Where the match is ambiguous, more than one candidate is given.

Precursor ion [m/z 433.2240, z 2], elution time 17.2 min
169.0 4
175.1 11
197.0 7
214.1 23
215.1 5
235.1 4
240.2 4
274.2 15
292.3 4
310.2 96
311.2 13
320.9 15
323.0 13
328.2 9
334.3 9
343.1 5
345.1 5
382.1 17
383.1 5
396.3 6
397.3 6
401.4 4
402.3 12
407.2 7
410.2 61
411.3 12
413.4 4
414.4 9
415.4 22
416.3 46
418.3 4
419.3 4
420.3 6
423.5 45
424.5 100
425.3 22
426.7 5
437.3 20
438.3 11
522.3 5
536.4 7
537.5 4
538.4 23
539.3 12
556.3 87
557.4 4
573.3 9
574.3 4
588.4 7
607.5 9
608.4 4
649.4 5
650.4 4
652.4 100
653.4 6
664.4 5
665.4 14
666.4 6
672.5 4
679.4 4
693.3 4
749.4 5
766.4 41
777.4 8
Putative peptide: VNNLDYK
Match probability: 0.99
Other possibilities: none
Molecular formula: C38H60N10O13
Calculated mass: 864.4341 Da
Precursor error: -0.8 ppm
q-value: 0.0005
Neutral mass: 864.433 Da
Stretches of unproven order: Y6-K7
Fragment assignments:
- y2, 310.2
- y3, 425.3
- y4, 538.4
- y5, 652.4
- y6, 766.4
- b2, 214.1
- b3, 328.2
- b5, 556.3
- y2-H2O, 292.3
- y3-H2O, 407.2
- y6-NH3, 749.4
- b2-NH3, 197.0
- prec-H2O^2, 424.5
- b5 13C, 557.4
- y5 13C, 653.4

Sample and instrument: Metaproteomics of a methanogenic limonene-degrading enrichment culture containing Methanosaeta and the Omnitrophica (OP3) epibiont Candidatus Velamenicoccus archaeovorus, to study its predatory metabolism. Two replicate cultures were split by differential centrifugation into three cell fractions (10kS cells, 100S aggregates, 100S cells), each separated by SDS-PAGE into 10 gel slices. Conditions of this sample: run type: fraction series; organism: Methanosaeta and Candidatus Velamenicoccus archaeovorus (enrichment culture); material: cells; medium: methanogenic medium with limonene as carbon source; fraction: gel slice 10. Protease for the digest: trypsin. Instrument: LTQ Orbitrap Velos, CID. Fragments were measured at unit resolution, so match them within 0.5 m/z.